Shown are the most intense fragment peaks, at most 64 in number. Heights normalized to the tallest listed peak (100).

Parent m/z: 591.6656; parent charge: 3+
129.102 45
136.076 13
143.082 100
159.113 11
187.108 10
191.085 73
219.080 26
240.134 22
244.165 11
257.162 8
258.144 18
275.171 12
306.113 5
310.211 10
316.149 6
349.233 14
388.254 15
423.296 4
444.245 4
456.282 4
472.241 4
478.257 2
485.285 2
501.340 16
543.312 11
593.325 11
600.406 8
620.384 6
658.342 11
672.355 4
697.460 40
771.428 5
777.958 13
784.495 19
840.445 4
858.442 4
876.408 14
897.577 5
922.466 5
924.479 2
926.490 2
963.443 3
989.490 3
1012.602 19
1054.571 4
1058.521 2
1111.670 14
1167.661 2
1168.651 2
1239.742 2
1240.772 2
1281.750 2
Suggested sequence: SMSVEKVDISPVLLQK, very high
Formula: C78H137N19O25S
Theoretical neutral mass: 1771.9754 Da
Mass error: -0.2 ppm
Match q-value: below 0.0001
Organism: Mus musculus
Measured neutral mass: 1771.975 Da
Stretches of unproven order: S1-M2, V4-E5, Q15-K16
Peak annotations: y2 275.171, y3 388.254, y4 501.340, y5 600.406, y6 697.460, y6++ 349.233, y7 784.495, y8 897.577, y9 1012.602, y10 1111.670, y11++ 620.384, y14++ 777.958, b2 219.080, b3 306.113, b8 876.408, b9 989.490, y1-H2O 129.102, y2-H2O 257.162, y2-NH3 258.144, b10-H2O 1058.521, a2 191.085, SV-CO internal 159.113, SV internal 187.108, PVL internal 310.211, SVE internal 316.149, PVLL internal 423.296, SVEK internal 444.245, VEKV internal 456.282, EKVD internal 472.241

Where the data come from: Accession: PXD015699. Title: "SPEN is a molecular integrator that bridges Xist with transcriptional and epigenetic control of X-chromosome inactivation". Taxonomy: Mus musculus. The study asks how the Xist-binding protein SPEN mediates gene silencing during X-chromosome loss of activity in mouse embryos and embryonic stem cells. Proteomics after GFP-trap pull-down from nuclear extracts was used to identify protein partners of SPEN's SPOC domain. The sample: material: nuclear extract; extract: GFP-trap immunoprecipitate. Proteolytic enzyme: trypsin. The mass spectrometer used was Q Exactive HF-X, with HCD as the fragmentation method.